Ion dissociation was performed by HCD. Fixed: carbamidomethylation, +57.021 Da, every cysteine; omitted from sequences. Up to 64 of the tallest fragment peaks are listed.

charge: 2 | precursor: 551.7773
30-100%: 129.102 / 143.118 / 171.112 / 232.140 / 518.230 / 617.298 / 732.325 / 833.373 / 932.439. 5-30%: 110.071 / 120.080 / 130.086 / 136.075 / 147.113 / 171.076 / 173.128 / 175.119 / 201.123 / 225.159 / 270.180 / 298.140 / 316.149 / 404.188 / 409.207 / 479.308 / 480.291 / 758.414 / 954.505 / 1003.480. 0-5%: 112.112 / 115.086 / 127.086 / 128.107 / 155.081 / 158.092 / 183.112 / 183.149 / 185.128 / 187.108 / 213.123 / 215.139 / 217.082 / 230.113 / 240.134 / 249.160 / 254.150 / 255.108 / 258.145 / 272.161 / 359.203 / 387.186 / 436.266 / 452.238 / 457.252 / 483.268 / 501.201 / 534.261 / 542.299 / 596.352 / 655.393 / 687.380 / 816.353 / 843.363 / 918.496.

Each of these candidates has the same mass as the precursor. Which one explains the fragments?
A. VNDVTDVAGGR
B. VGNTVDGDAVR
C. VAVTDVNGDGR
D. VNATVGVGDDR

Answer: C
b and y ions that find a matching peak: 3 for A, 2 for B, 11 for C and 3 for D.

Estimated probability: 99%
Interpreted peaks:
a2 143.118
y1-NH3 158.092
b2 171.112
int VT-CO 173.128
y1 175.119
int VT-H2O 183.112
int VT 201.123
int TD 217.082
y2 232.140
int AVT-H2O 254.150
b3 270.180
int AVT 272.161
int VTD-H2O 298.140
int VTD 316.149
int AVTD 387.186
y4 404.188
y5-NH3 501.201
y5 518.230
y6 617.298
y7 732.325
y8-NH3 816.353
y8 833.373
y9 932.439
y10 1003.480